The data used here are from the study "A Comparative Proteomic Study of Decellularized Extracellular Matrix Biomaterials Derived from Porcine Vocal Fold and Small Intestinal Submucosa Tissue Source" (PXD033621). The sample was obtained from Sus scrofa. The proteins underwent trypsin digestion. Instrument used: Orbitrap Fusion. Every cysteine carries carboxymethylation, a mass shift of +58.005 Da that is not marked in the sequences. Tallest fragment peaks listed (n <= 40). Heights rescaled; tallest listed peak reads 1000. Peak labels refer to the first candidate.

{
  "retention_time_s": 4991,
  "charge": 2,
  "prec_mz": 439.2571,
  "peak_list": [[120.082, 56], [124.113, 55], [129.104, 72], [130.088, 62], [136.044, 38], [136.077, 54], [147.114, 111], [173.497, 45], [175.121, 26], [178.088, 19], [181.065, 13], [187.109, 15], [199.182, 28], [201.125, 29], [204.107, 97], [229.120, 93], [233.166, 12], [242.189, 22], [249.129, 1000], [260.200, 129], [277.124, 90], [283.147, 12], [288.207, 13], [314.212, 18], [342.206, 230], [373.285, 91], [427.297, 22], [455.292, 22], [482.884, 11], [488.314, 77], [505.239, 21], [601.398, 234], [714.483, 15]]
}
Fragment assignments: y1+ +K 147.114 | y2+ +L 260.200 | y3+ +L 373.285 | y4+ +D 488.314 | y5+ +L 601.398 | y6+ +I 714.483 | b2+ +M(diox)I 277.124 | b4+ +LD 505.239 | y1-H2O+ 129.104 | y1-NH3+ 130.088 | y2-H2O+ 242.189 | a1+ 136.044 | a2+ 249.129 | int LD-CO 201.125 | int LD 229.120 | int ILD 342.206 | int ILDL 455.292
Suggested sequence: M(diox)ILDLLK (45%); alternatively M(diox)LLDILK (45%)
Leucine and isoleucine cannot be told apart here.
Precursor neutral mass: 876.500 Da